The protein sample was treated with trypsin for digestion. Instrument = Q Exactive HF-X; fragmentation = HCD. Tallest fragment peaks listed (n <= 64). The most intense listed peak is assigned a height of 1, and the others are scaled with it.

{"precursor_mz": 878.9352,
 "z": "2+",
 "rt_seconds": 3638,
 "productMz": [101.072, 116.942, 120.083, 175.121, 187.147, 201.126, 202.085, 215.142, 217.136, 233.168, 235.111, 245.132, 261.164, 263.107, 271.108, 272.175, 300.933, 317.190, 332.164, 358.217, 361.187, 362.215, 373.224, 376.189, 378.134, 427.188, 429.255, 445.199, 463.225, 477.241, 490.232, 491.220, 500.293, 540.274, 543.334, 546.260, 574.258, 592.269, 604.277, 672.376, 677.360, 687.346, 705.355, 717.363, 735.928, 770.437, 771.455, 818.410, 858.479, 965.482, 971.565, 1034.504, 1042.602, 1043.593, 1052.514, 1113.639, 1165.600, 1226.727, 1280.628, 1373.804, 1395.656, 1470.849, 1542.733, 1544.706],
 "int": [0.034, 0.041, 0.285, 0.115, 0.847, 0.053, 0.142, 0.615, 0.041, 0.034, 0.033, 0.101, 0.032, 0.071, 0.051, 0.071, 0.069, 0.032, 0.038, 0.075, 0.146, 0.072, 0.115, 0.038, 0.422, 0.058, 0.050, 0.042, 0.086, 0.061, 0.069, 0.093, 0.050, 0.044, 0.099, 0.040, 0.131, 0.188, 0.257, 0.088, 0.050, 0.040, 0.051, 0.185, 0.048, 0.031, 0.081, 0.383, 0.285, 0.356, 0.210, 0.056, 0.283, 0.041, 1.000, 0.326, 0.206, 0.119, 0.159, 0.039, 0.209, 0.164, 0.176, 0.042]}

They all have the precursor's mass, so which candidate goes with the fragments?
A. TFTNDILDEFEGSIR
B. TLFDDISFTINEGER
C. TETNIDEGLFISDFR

B, which is TLFDDISFTINEGER.

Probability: 0.99
Annotation: 120.08: immonium F; 175.12: y1; 187.15: a2; 201.13: internal-IS; 215.14: b2; 233.17: internal-LF-CO; 235.11: internal-SF; 261.16: internal-LF; 263.11: internal-FD; 361.19: y3; 362.22: b3; 376.19: internal-LFD; 378.13: internal-FDD; 463.23: internal-DISF; 477.24: b4; 490.23: y4; 491.22: internal-LFDD; 574.26: b5-H2O; 592.27: b5; 604.28: y5; 677.36: a6; 687.35: b6-H2O; 705.36: b6; 717.36: y6; 818.41: y7; 965.48: y8; 1034.50: y9-H2O; 1052.51: y9; 1165.60: y10; 1280.63: y11; 1395.66: y12; 1542.73: y13